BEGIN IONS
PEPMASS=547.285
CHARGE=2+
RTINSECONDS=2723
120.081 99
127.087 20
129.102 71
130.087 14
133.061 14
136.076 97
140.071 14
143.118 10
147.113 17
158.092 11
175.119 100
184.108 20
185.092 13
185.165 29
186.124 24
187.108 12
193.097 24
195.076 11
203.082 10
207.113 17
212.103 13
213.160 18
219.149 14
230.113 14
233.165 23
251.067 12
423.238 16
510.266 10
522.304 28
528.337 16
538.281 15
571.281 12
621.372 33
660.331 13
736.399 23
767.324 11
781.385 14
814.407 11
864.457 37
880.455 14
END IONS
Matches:
  QTGADVVTFR, probability 0.99
Intensity explained: 40% | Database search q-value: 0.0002 | Protein: anthranilate phosphoribosyltransferase (PTSG_06343, F2UCM6) | Residues: 1157-1166 | Residues the ladder does not order: Q1-T2, G3-A4, T8-F9
Labelled peaks: 175.12: y1, 120.08: F immonium, 864.46: y8, 621.37: y5, 522.30: y4, 736.40: y6, 423.24: y3, 538.28: p-H2O++, 230.11: b2, 212.10: b2-H2O, 158.09: y1-NH3

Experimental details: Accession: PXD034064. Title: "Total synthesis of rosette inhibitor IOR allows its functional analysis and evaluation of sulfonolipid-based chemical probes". Photoaffinity probe (7.5 µM) labelling with UV crosslinking, then click chemistry to biotin-TAMRA. Streptavidin enrichment with on-bead trypsin/Lys-C digestion, or in-gel digestion. Nano-LC on a 50 cm C18 column, DDA on Q Exactive Plus/HF. Proteins were digested with trypsin.